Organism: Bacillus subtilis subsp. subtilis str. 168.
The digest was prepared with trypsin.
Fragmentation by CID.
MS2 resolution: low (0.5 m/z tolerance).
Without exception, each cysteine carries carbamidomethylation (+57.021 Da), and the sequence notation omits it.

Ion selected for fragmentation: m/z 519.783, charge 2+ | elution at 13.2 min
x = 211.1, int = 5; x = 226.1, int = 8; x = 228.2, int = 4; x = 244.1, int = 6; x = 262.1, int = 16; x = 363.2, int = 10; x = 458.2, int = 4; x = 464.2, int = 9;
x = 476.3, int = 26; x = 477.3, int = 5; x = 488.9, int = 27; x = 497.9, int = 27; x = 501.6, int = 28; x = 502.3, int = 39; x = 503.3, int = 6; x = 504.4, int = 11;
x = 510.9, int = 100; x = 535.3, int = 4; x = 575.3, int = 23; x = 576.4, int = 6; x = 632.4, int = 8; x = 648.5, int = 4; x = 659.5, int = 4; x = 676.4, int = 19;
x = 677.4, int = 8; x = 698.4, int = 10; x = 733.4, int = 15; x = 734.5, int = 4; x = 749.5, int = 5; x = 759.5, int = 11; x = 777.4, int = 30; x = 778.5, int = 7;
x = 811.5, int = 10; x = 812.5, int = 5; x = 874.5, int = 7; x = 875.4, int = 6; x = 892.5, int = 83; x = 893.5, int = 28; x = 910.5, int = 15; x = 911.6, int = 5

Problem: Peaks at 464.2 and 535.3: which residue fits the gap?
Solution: A residue mass of 71.0, that of alanine (A), matches the observed gap of 71.1.

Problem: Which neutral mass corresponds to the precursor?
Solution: Multiplying (m/z − 1.00728) by 2 gives a neutral mass of 1037.551 Da.

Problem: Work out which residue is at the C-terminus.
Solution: Lysine, written K.

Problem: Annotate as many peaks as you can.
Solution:
262.1 y2 +DK
363.2 y3 +T
464.2 y4 +T
535.3 y5 +A
698.4 y6 +Y
811.5 y7 +I
228.2 b2 +AR
504.4 b4 +IY
575.3 b5 +A
676.4 b6 +T
777.4 b7 +T
892.5 b8 +D
244.1 y2-H2O
211.1 b2-NH3
659.5 b6-NH3
759.5 b7-H2O
874.5 b8-H2O
476.3 a4
648.5 a6
749.5 a7
510.9 precursor-H2O++
576.4 b5 isotope
677.4 b6 isotope
778.5 b7 isotope
812.5 y7 isotope
893.5 b8 isotope

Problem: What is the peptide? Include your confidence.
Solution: ARIYATTDK
Confidence in the match: 99%
Competing matches: none

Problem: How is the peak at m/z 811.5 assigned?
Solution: The ion observed at m/z 811.5 is y7. It represents the last 7 residues (IYATTDK), charge 1+.

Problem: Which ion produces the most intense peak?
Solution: m/z 510.9 is due to precursor-H2O++, that is, the whole peptide after loss of water.